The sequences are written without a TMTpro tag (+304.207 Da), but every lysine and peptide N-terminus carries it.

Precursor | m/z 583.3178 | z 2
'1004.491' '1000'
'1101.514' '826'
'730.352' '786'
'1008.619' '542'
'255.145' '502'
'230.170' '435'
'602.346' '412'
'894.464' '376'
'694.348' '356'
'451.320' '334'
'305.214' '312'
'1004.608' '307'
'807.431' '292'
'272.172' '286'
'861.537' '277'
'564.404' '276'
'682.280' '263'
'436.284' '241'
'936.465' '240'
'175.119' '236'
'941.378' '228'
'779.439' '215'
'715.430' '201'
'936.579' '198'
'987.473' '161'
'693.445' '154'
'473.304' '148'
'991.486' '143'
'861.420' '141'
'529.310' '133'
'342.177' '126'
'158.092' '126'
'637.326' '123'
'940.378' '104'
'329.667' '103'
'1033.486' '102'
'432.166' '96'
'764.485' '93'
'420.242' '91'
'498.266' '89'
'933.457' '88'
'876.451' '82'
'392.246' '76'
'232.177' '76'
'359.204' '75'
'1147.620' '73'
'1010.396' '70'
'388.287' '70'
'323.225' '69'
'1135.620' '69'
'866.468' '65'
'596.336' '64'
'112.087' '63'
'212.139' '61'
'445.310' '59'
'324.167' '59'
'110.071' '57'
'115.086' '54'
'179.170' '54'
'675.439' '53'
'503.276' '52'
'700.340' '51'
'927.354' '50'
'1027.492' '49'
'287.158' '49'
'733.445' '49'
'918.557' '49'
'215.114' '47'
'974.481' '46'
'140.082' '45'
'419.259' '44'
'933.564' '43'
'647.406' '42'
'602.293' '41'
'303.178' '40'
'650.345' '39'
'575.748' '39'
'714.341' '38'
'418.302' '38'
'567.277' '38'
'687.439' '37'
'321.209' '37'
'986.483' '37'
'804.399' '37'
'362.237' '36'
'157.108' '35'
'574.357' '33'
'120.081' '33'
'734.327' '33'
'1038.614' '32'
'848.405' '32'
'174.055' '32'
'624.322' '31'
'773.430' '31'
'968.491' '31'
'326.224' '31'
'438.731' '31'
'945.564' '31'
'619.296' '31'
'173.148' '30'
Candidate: GGW[Dioxidation]GISPR, 90%
Modified residues: dioxidation on W3
Mass error: -0.1 ppm
Intensity explained: 31%
Order not fixed by the main ion series: none
Annotation: imm R-NH3 112.087; y1-H2O+ 157.108; y1-NH3+ 158.092; y1+ 175.119; y2-NH3+ 255.145; y2+ 272.172; cleaved tag 305.214; y3-NH3+ 342.177; y3+ 359.204; b1+ 362.237; b2+ 419.259; y5+ 529.310; b3+ 637.326; b4+ 694.348; y6-NH3+ 730.352; a5+ 779.439; y7+ 804.399; b5+ 807.431; a6+ 866.468; b6-H2O+ 876.451; b6+ 894.464

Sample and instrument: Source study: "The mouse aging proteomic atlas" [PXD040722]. The sample derives from Mus musculus. Recorded for this sample: strain: C57BL/6J; genotype: wild type; mixed in run: ages 6, 15, 24 and 30 months. Proteins were proteolysed with trypsin. Instrument for these spectra: Orbitrap Fusion Lumos.